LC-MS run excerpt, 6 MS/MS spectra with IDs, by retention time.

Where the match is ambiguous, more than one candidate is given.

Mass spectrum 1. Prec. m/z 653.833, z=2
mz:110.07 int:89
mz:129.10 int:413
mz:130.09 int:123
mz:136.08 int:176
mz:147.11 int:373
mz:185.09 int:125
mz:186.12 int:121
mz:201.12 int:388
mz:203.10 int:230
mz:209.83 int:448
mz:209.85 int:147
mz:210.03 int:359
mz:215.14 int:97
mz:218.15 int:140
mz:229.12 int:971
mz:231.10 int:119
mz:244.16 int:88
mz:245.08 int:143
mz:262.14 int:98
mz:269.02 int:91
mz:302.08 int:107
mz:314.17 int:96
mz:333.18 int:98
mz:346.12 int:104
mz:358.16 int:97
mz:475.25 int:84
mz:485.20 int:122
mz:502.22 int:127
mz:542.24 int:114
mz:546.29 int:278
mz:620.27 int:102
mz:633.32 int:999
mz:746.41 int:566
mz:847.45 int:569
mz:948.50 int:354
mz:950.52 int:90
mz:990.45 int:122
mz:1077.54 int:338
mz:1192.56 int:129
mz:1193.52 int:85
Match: LDETTLSAEQAK selected as M+1
ID confidence: confident
Peak annotations: 129.10 y1-H2O; 130.09 y1-NH3; 147.11 y1; 185.09 TT-H2O internal; 201.12 a2; 203.10 TT internal; 215.14 TL internal; 218.15 y2; 229.12 b2; 231.10 ET internal; 245.08 DE internal; 346.12 DET internal; 358.16 b3; 475.25 y4; 542.24 b5-H2O; 546.29 y5; 633.32 y6; 746.41 y7; 847.45 y8; 948.50 y9; 1077.54 y10; 1192.56 y11

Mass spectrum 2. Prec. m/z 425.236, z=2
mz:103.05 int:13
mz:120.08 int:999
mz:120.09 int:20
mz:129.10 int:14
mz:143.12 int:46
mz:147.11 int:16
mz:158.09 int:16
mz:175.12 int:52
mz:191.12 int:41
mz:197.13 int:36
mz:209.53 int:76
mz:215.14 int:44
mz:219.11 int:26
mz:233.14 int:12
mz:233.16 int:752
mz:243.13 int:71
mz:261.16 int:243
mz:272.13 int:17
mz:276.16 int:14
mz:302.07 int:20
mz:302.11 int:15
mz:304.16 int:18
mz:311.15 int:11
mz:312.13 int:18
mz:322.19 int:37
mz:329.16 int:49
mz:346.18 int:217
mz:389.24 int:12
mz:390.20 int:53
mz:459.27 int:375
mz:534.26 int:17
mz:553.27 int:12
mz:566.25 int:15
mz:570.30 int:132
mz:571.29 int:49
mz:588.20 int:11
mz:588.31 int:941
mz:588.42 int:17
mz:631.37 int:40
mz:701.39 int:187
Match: FLEIGNR selected as M+1
ID confidence: confident
Peak annotations: 120.08 F immonium; 158.09 y1-NH3; 175.12 y1; 215.14 LE-CO internal; 233.16 a2; 243.13 LE internal; 261.16 b2; 272.13 y2-NH3; 329.16 y3-NH3; 346.18 y3; 390.20 b3; 459.27 y4; 570.30 y5-H2O; 588.31 y5; 701.39 y6

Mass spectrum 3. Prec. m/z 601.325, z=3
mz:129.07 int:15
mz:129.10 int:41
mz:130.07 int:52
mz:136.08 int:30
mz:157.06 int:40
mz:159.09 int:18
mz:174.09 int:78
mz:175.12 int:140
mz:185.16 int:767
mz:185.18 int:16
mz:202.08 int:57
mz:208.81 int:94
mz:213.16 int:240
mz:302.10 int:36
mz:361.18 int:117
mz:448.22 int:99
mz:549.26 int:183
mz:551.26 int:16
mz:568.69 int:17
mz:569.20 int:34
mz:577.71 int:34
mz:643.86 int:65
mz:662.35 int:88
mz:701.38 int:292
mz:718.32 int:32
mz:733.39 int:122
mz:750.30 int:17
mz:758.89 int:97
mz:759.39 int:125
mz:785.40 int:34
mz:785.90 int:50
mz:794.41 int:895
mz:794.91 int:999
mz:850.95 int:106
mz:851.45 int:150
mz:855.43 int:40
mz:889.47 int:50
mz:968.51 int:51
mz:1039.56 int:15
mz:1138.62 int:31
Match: VIADDRIQGVALTGSER selected as M+2
ID confidence: confident
Peak annotations: 175.12 y1; 185.16 a2; 213.16 b2; 448.22 y4; 549.26 y5; 643.86 y12++; 662.35 y6; 701.38 y13++; 733.39 y7; 758.89 y14++; 759.39 y14++ isotope; 785.40 y15-H2O++; 785.90 y15-NH3++; 794.41 y15++; 794.91 y15++ isotope; 850.95 y16++; 851.45 y16++ isotope; 889.47 y9; 968.51 b9; 1138.62 b11

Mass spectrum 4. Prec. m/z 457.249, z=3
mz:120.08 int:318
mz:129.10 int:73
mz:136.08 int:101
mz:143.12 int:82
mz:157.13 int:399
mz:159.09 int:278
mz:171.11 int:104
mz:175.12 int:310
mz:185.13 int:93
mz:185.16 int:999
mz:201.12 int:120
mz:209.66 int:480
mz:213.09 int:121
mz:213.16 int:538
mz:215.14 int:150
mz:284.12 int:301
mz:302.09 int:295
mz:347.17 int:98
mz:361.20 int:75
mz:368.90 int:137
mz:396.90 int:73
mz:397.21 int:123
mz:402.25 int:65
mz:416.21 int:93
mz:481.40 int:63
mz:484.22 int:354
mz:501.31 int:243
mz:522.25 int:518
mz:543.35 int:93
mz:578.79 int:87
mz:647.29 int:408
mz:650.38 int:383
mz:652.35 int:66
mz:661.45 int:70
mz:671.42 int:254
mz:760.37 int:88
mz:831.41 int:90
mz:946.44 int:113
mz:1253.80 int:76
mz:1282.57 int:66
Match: VILPDALYHGDR selected as M+1
ID confidence: confident
Peak annotations: 136.08 Y immonium; 157.13 AL-CO internal; 175.12 y1; 185.13 AL internal; 185.16 a2; 213.09 PD internal; 213.16 b2; 284.12 PDA internal; 347.17 y3; 397.21 LPDA internal; 416.21 y7++; 484.22 y4; 522.25 y9++; 578.79 y10++; 647.29 y5; 760.37 y6; 831.41 y7; 946.44 y8

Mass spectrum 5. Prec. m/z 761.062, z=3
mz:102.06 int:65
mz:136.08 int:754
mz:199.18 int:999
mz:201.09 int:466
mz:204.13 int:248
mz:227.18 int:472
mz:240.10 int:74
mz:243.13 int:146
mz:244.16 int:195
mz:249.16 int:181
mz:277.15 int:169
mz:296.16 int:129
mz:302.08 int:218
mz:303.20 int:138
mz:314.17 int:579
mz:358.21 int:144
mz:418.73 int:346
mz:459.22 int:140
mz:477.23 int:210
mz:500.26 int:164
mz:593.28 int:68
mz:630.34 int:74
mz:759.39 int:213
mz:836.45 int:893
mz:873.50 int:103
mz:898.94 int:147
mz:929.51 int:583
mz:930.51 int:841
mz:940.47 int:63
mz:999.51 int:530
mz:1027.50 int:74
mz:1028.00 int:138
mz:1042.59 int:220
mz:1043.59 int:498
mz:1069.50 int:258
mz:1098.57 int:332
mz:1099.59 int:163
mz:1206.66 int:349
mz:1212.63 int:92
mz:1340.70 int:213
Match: IIEQNQDVEIVYPMHLNPK selected as M+1
ID confidence: confident
Peak annotations: 102.06 E immonium; 136.08 Y immonium; 199.18 a2; 227.18 b2; 243.13 IE internal; 244.16 y2; 296.16 y5-NH3++; 358.21 y3; 418.73 y7++; 500.26 y8++; 593.28 PMHLN internal; 836.45 y7; 898.94 y15++; 940.47 b8; 999.51 y8; 1027.50 y17++; 1028.00 y17++ isotope; 1069.50 b9; 1098.57 y9; 1340.70 y11

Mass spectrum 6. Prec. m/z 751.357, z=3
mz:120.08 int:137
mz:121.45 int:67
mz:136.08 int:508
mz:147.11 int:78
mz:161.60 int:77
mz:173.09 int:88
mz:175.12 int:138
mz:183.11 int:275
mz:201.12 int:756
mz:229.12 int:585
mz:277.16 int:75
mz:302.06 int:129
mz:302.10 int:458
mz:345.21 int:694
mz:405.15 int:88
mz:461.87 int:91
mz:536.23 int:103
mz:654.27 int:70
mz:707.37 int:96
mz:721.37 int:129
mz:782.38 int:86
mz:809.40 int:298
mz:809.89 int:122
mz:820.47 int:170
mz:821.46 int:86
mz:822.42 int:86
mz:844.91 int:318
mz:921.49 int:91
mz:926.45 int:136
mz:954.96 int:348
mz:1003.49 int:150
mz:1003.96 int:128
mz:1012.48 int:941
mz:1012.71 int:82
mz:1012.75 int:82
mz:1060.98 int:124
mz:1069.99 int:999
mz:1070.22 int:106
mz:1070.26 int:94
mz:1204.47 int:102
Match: IDN(+0.98)GYAFTDRYDLGFGTPTK
ID confidence: probable
Peak annotations: 120.08 F immonium; 136.08 Y immonium; 147.11 y1; 201.12 a2; 229.12 b2; 345.21 y3; 707.37 y7; 809.40 y14++; 820.47 y8; 844.91 y15++; 926.45 y16++; 954.96 y17++; 1003.96 y18-NH3++; 1012.48 y18++; 1060.98 y19-H2O++; 1069.99 y19++

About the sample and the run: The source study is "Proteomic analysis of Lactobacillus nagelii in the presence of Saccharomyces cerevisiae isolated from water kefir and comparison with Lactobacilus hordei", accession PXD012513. Label-free proteomics of water kefir lactic acid bacteria (Lactobacillus nagelii and Lactobacillus hordei) grown alone or in co-culture with Saccharomyces cerevisiae, to predict metabolic exchange between bacteria and yeast. Cultures were grown in water kefir medium for 10 h in triplicate; this dataset holds a single-culture L. hordei run. Sample conditions: organism: Liquorilactobacillus hordei; strain: TMW 1.1822; material: whole culture cells; treatment: none (single culture); time: 10 hour; medium: water kefir medium. The protein sample was treated with trypsin for digestion. The fragmentation method was HCD, and the measurements were made on Q Exactive HF.